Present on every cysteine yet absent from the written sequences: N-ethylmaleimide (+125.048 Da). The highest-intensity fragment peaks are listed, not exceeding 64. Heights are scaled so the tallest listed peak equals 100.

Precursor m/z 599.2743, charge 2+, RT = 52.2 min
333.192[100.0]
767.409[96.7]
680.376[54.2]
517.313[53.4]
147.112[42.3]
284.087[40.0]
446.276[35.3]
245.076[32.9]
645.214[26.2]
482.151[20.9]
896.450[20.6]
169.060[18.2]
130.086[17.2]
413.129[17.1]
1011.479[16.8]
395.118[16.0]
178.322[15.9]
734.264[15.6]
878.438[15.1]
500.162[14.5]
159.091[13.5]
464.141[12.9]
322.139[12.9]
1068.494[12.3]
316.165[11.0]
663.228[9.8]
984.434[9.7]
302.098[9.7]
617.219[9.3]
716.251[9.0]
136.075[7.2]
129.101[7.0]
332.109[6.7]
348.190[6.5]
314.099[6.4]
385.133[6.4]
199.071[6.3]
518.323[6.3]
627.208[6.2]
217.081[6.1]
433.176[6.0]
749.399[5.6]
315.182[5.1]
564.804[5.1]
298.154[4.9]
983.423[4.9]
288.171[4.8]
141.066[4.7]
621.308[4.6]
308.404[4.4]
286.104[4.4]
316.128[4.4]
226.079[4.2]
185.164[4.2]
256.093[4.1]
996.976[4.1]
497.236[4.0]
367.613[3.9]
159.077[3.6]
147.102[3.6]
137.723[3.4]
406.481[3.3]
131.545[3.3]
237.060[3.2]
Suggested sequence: EGDESYALWK (0.99)
Molecular formula: C54H76N12O19 | Monoisotopic mass: 1196.5350 Da | Precursor error: -0.8 ppm | Explained intensity: 76% | Cleavages seen: 9 of 9
Fragment matches:
129.101	y1-H2O
130.086	y1-NH3
136.075	immonium Y
147.112	y1
159.077	a2
159.091	immonium W
169.060	b2-H2O
199.071	internal-ES-H2O
217.081	internal-ES
245.076	internal-DE
284.087	b3-H2O
302.098	b3
314.099	internal-DES-H2O
315.182	y2-H2O
316.165	y2-NH3
322.139	internal-SYA
332.109	internal-DES
333.192	y2
348.190	internal-YAL
413.129	b4-H2O
446.276	y3
497.236	y8-H2O++
500.162	b5-H2O
517.313	y4
663.228	b6-H2O
680.376	y5
734.264	b7-H2O
749.399	y6-H2O
767.409	y6
878.438	y7-H2O
896.450	y7
1011.479	y8
1068.494	y9

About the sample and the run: Organisms in this study: Yarrowia lipolytica and Rhodotorula toruloides. Experimental condition: strain: IFO0880; material: cells; method: label-free data-dependent acquisition, Orbitrap Fusion Lumos. Digestion enzyme: trypsin. The spectra were recorded with HCD fragmentation.